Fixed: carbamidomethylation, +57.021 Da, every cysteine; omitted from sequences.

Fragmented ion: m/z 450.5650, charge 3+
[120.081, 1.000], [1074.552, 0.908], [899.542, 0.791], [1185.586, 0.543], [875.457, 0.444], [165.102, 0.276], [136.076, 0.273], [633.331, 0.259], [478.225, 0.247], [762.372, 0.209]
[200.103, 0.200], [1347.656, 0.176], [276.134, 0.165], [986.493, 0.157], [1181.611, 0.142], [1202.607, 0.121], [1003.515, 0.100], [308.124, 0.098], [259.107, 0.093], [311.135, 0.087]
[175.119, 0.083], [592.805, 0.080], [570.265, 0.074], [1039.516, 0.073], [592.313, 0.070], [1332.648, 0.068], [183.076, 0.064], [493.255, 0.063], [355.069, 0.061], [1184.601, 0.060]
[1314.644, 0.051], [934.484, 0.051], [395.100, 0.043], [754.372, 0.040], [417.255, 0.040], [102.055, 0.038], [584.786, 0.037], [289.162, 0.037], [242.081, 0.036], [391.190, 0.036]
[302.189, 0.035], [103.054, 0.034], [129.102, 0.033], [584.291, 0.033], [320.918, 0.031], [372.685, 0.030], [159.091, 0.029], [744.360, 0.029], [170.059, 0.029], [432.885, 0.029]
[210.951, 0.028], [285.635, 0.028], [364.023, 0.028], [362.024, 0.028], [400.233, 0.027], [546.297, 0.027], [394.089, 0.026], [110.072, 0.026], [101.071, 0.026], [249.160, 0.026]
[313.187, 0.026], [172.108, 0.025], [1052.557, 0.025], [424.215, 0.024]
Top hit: FQAQLESEKNR (prob. 99%)
Chemical formula: C57H92N18O20
Monoisotopic mass: 1348.6735 Da
Share of listed intensity explained: 59%
Backbone bonds with an ion: 10 of 10
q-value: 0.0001
Taxon: Homo sapiens
Order not fixed by the main ion series: none
Annotated peaks: 175.119 is y1 +R | 289.162 is y2 +N | 417.255 is y3 +K | 546.297 is y4 +E | 633.331 is y5 +S | 762.372 is y6 +E | 875.457 is y7 +L | 1003.515 is y8 +Q | 1074.552 is y9 +A | 1202.607 is y10 +Q | 276.134 is b2 +FQ | 400.233 is y3-NH3 | 744.360 is y6-H2O | 372.685 is y6-H2O²⁺ | 986.493 is y8-NH3 | 493.255 is y8-H2O²⁺ | 1184.601 is y10-H2O | 1185.586 is y10-NH3 | 592.805 is y10-H2O²⁺ | 259.107 is b2-NH3 | 172.108 is internal-QA-CO | 200.103 is internal-QA | 313.187 is internal-AQL | 101.071 is imm Q | 102.055 is imm E | 120.081 is imm F

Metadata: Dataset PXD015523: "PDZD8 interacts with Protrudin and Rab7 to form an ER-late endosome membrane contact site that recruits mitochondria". Taxonomy: Homo sapiens. Sample conditions: strain: HCT116; material: cells; treatment: DSP crosslinking; extract: immunoprecipitation, on-bead tryptic digest. For digestion, trypsin was used. Acquisition instrument: Q Exactive Plus. Processing: isotope clusters collapsed and converted to charge 1; other peaks left as measured.